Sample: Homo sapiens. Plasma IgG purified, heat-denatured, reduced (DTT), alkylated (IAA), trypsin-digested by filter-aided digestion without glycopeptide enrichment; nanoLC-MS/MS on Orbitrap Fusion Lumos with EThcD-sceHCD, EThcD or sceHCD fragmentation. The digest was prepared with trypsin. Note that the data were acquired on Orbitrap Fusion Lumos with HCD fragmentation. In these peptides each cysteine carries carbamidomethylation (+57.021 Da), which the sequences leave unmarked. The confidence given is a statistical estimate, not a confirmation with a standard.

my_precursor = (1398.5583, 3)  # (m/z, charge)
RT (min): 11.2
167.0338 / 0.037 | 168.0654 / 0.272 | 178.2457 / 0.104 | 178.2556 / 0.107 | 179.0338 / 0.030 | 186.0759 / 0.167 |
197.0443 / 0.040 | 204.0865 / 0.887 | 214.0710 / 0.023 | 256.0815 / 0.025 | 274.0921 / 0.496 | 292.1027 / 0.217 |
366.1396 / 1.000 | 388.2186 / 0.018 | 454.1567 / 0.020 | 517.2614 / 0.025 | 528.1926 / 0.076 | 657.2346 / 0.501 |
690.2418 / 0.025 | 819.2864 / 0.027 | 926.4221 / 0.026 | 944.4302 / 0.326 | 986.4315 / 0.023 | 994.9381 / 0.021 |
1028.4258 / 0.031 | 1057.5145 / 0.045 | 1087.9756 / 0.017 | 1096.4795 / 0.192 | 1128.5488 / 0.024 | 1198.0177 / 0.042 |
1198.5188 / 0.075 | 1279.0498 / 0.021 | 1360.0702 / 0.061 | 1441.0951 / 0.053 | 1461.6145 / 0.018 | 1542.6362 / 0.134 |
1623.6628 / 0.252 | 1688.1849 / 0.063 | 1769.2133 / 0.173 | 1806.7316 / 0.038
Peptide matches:
1) WN(HexNAc4Hex5NeuAc2)NTGCQALPSQDEGPSK, probability 90%
Chemical formula: C166H261N31O92S
Precursor error: +2.7 ppm
Bond coverage: 5 of 17
Neutral mass: 4192.653 Da
Order taken from the database: W1-Q7, P10-D13, G15-K18
Fragment assignments:
167.0338 / 0.037 (?) | 168.0654 / 0.272 (HexNAc-2H2O oxonium) | 178.2457 / 0.104 (?) | 178.2556 / 0.107 (?) | 179.0338 / 0.030 (?) | 186.0759 / 0.167 (HexNAc-H2O oxonium) |
197.0443 / 0.040 (?) | 204.0865 / 0.887 (HexNAc oxonium) | 214.0710 / 0.023 (?) | 256.0815 / 0.025 (?) | 274.0921 / 0.496 (NeuAc-H2O oxonium) | 292.1027 / 0.217 (NeuAc oxonium) |
366.1396 / 1.000 (HexHexNAc oxonium) | 388.2186 / 0.018 (y4) | 454.1567 / 0.020 (?) | 517.2614 / 0.025 (y5) | 528.1926 / 0.076 (Hex2HexNAc oxonium) | 657.2346 / 0.501 (HexHexNAcNeuAc oxonium) |
690.2418 / 0.025 (?) | 819.2864 / 0.027 (?) | 926.4221 / 0.026 (y9-H2O) | 944.4302 / 0.326 (y9) | 986.4315 / 0.023 (?) | 994.9381 / 0.021 (Y0²⁺) |
1028.4258 / 0.031 (b9-NH3) | 1057.5145 / 0.045 (y10) | 1087.9756 / 0.017 (?) | 1096.4795 / 0.192 (Y1²⁺) | 1128.5488 / 0.024 (y11) | 1198.0177 / 0.042 (Y2²⁺) |
1198.5188 / 0.075 (Y2²⁺+i) | 1279.0498 / 0.021 (Y3²⁺) | 1360.0702 / 0.061 (Y4²⁺) | 1441.0951 / 0.053 (Y5²⁺) | 1461.6145 / 0.018 (?) | 1542.6362 / 0.134 (?) |
1623.6628 / 0.252 (?) | 1688.1849 / 0.063 (?) | 1769.2133 / 0.173 (?) | 1806.7316 / 0.038 (?)